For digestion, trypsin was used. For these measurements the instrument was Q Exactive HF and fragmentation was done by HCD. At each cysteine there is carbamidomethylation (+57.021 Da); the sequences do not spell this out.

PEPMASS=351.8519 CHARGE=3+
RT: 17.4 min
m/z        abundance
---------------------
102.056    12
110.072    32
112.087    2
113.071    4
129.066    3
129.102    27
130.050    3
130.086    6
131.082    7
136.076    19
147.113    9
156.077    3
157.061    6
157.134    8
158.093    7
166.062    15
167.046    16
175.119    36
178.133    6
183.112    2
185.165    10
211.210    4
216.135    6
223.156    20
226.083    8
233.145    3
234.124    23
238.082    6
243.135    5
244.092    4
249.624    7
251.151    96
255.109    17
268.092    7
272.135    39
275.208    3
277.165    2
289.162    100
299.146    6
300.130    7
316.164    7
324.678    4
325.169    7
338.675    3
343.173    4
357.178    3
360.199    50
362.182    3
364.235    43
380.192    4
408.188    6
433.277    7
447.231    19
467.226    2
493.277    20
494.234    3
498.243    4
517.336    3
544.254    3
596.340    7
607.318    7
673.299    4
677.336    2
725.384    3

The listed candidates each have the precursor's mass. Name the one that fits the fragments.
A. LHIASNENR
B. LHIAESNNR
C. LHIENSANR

The answer is C, LHIENSANR.

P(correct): 99%
Fragment assignments: imm(E) 102.06 | imm(H) 110.07 | imm(R-NH3) 112.09 | y1-NH3 158.09 | y1 175.12 | a2 223.16 | EN-H2O internal 226.08 | IE internal 243.14 | EN internal 244.09 | b2 251.15 | y2-NH3 272.14 | y2 289.16 | b6-H2O(2+) 338.68 | y3-NH3 343.17 | IEN internal 357.18 | y3 360.20 | HIE-H2O internal 362.18 | b3 364.24 | HIE internal 380.19 | y4 447.23 | b4 493.28 | HIEN internal 494.23 | y5-NH3 544.25 | b5 607.32